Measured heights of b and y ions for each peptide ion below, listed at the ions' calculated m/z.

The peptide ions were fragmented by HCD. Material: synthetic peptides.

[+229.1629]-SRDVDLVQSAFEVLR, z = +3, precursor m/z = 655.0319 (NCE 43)
401.716 : 1.000 b5^2
175.119 : 0.230 y1
294.669 : 0.220 b3^2
458.258 : 0.120 b6^2
802.426 : 0.110 b5
821.452 : 0.110 y7
387.271 : 0.100 y3
571.822 : 0.090 b8^2
507.793 : 0.080 b7^2
516.314 : 0.070 y4
615.338 : 0.070 b9^2
650.857 : 0.060 b10^2
663.382 : 0.060 y5
949.510 : 0.060 y8
734.420 : 0.050 y6
915.510 : 0.040 b6
237.155 : 0.030 b2^2
288.203 : 0.030 y2
344.203 : 0.030 b4^2
1161.663 : 0.030 y10
588.330 : 0.020 b3
724.391 : 0.020 b11^2
788.912 : 0.020 b12^2
1014.578 : 0.020 b7
1048.579 : 0.020 y9

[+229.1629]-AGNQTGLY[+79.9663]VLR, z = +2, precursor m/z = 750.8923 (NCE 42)
175.119 : 1.000 y1
758.399 : 0.580 b6
871.484 : 0.370 b7
301.207 : 0.340 b1
472.272 : 0.260 b3
600.330 : 0.250 b4
800.407 : 0.200 y6
701.378 : 0.190 b5
288.203 : 0.170 y2
358.229 : 0.170 b2
1114.513 : 0.150 b8
901.454 : 0.100 y7
387.271 : 0.090 y3
1200.577 : 0.080 y10
1326.666 : 0.080 b10
630.301 : 0.060 y4
743.385 : 0.040 y5
1213.582 : 0.030 b9
1143.556 : 0.020 y9

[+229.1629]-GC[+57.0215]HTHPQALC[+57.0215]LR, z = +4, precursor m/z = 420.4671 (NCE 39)
448.234 : 1.000 y3
632.355 : 0.650 y5
175.119 : 0.510 y1
411.698 : 0.510 b5^2
561.318 : 0.420 y4
524.253 : 0.360 b7^2
584.281 : 0.350 b3
685.329 : 0.350 b4
447.222 : 0.320 b2
760.413 : 0.310 y6
288.203 : 0.290 y2
343.168 : 0.190 b4^2
292.644 : 0.140 b3^2
822.388 : 0.130 b5
287.192 : 0.120 b1
559.772 : 0.100 b8^2
349.838 : 0.090 b7^3
857.466 : 0.090 y7
307.152 : 0.070 b6^3
460.224 : 0.070 b6^2
429.237 : 0.060 y7^2
224.620 : 0.020 y3^2
274.801 : 0.020 b5^3
281.163 : 0.020 y4^2
502.250 : 0.010 b11^3
616.314 : 0.010 b9^2

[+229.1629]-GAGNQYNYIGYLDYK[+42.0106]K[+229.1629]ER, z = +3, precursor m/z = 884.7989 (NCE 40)
657.352 : 1.000 b5
529.293 : 0.620 b4
934.458 : 0.470 b7
175.119 : 0.350 y1
415.250 : 0.350 b3
358.229 : 0.340 b2
994.588 : 0.290 y5
497.798 : 0.260 y5^2
820.415 : 0.250 b6
287.192 : 0.200 b1
1097.521 : 0.120 b8
1109.615 : 0.110 y6
1442.784 : 0.080 y9
304.162 : 0.070 y2
1222.699 : 0.060 y7
661.419 : 0.050 y3
831.525 : 0.040 y4
1267.627 : 0.030 b10

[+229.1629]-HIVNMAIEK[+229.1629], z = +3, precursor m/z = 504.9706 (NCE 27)
505.318 : 1.000 y2
347.216 : 0.920 b4^2
412.736 : 0.550 b5^2
618.402 : 0.430 y3
448.255 : 0.360 b6^2
376.276 : 0.220 y1
689.440 : 0.160 y4
693.424 : 0.140 b4
895.502 : 0.120 b6
579.382 : 0.100 b3
480.313 : 0.080 b2
309.705 : 0.070 y3^2
367.229 : 0.070 b1
504.797 : 0.050 b7^2
824.465 : 0.050 b5
290.194 : 0.040 b3^2
820.480 : 0.020 y5
240.660 : 0.010 b2^2
934.523 : 0.010 y6

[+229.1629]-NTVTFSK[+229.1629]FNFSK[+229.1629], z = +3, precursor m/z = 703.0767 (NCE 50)
344.213 : 1.000 b1
445.261 : 0.840 b2
544.329 : 0.450 b3
376.276 : 0.360 y1
645.377 : 0.290 b4
463.308 : 0.250 y2
610.376 : 0.180 y3
792.445 : 0.150 b5
871.488 : 0.100 y5
724.419 : 0.080 y4
879.477 : 0.070 b6

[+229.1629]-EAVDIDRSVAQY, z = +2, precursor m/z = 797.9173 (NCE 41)
644.345 : 1.000 b4
359.213 : 0.430 b1
723.378 : 0.380 y6
430.250 : 0.360 b2
951.489 : 0.350 y8
872.456 : 0.300 b6
529.318 : 0.220 b3
757.429 : 0.210 b5
1236.622 : 0.090 y11
514.782 : 0.080 b7^2
643.351 : 0.060 b10^2
182.081 : 0.050 y1
1066.516 : 0.050 y9
558.298 : 0.040 b8^2
607.833 : 0.040 b9^2
707.380 : 0.040 b11^2
838.405 : 0.040 y7
1028.557 : 0.040 b7
1165.585 : 0.040 y10
310.140 : 0.030 y2

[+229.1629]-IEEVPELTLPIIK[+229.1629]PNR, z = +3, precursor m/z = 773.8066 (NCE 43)
700.408 : 1.000 b4
601.339 : 0.950 b3
1066.693 : 0.640 y7
926.503 : 0.420 b6
533.850 : 0.280 y7^2
472.297 : 0.220 b2
343.254 : 0.170 b1
386.215 : 0.150 y3
175.119 : 0.100 y1
856.557 : 0.100 y5
1039.587 : 0.080 b7
1179.777 : 0.080 y8
743.473 : 0.070 y4
969.641 : 0.070 y6
1280.825 : 0.070 y9
1620.005 : 0.060 y12
1140.635 : 0.050 b8
590.392 : 0.040 y8^2
797.461 : 0.030 b5
810.506 : 0.030 y12^2
1393.909 : 0.030 y10
1463.856 : 0.030 b11
372.240 : 0.020 y4^2
428.782 : 0.020 y5^2
485.324 : 0.020 y6^2
640.916 : 0.020 y9^2
1522.952 : 0.020 y11
697.458 : 0.010 y10^2

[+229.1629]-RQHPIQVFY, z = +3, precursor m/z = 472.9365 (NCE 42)
431.266 : 1.000 b5^2
495.296 : 0.960 b6^2
374.724 : 0.880 b4^2
326.198 : 0.560 b3^2
651.389 : 0.540 b3
182.081 : 0.310 y1
386.271 : 0.130 b1
514.330 : 0.120 b2
861.526 : 0.110 b5
989.584 : 0.070 b6
257.669 : 0.060 b2^2
329.150 : 0.060 y2
544.830 : 0.030 b7^2
748.442 : 0.020 b4

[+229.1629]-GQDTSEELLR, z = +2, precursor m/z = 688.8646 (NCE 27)
847.452 : 1.000 y7
530.277 : 0.740 b3
976.442 : 0.700 b7
175.119 : 0.600 y1
1089.526 : 0.400 b8
1202.610 : 0.400 b9
401.287 : 0.300 y3
1090.537 : 0.180 y9
415.250 : 0.100 b2
962.479 : 0.100 y8
718.357 : 0.070 b5
287.192 : 0.060 b1
631.325 : 0.060 b4
659.372 : 0.060 y5
288.203 : 0.050 y2

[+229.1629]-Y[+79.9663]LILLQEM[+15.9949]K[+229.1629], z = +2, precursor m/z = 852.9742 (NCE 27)
812.452 : 1.000 b4
699.368 : 0.820 b3
780.412 : 0.520 y4
925.536 : 0.500 b5
893.496 : 0.470 y5
376.276 : 0.450 y1
586.284 : 0.440 b2
473.200 : 0.390 b1
1006.580 : 0.370 y6
523.311 : 0.260 y2
1182.637 : 0.250 b7
652.354 : 0.220 y3
1053.595 : 0.200 b6
1119.665 : 0.100 y7
1232.749 : 0.090 y8
1329.673 : 0.090 b8

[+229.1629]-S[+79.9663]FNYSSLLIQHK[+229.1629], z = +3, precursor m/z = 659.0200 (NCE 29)
513.335 : 1.000 y2
641.393 : 0.690 y3
376.276 : 0.610 y1
257.171 : 0.370 y2^2
754.477 : 0.340 y4
377.742 : 0.250 y4^2
1221.575 : 0.170 b8
434.284 : 0.160 y5^2
321.200 : 0.120 y3^2
1108.491 : 0.110 b7
397.169 : 0.100 b1
995.407 : 0.100 b6
867.561 : 0.090 y5
821.343 : 0.080 b4
1334.660 : 0.060 b9
490.826 : 0.050 y6^2
800.392 : 0.050 b11^2
534.342 : 0.040 y7^2
1462.718 : 0.040 b10
789.946 : 0.030 y11^2
577.858 : 0.020 y8^2
716.411 : 0.020 y10^2
908.375 : 0.020 b5
544.237 : 0.010 b2

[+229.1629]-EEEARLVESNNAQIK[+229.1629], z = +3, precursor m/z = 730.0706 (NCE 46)
376.276 : 1.000 y1
617.298 : 0.798 b3
488.255 : 0.525 b2
359.213 : 0.455 b1
489.360 : 0.455 y2
688.335 : 0.374 b4
750.878 : 0.313 b11^2
422.722 : 0.252 b5^2
617.418 : 0.162 y3
693.857 : 0.162 b10^2
593.319 : 0.131 b8^2
786.397 : 0.121 b12^2
688.456 : 0.101 y4
528.798 : 0.071 b7^2
844.436 : 0.061 b5
1185.631 : 0.061 b8
850.426 : 0.051 b13^2
479.264 : 0.040 b6^2
636.835 : 0.040 b9^2
1003.573 : 0.040 y7
1500.749 : 0.040 b11
915.500 : 0.030 y14^2
957.520 : 0.020 b6

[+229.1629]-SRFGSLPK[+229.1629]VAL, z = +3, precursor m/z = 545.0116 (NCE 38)
756.518 : 1.000 y5
439.258 : 0.421 b6^2
382.716 : 0.369 b5^2
666.414 : 0.355 b8^2
237.155 : 0.263 b2^2
203.139 : 0.237 y2
877.509 : 0.211 b6
132.102 : 0.171 y1
658.916 : 0.171 y10^2
378.763 : 0.158 y5^2
487.785 : 0.145 b7^2
715.948 : 0.132 b9^2
764.425 : 0.105 b5
339.200 : 0.092 b4^2
751.466 : 0.079 b10^2
473.303 : 0.066 b2
869.602 : 0.053 y6
974.562 : 0.053 b7
1160.724 : 0.053 y9
310.690 : 0.039 b3^2
317.202 : 0.039 b1
302.207 : 0.026 y3
677.393 : 0.026 b4
956.634 : 0.026 y7
1013.656 : 0.026 y8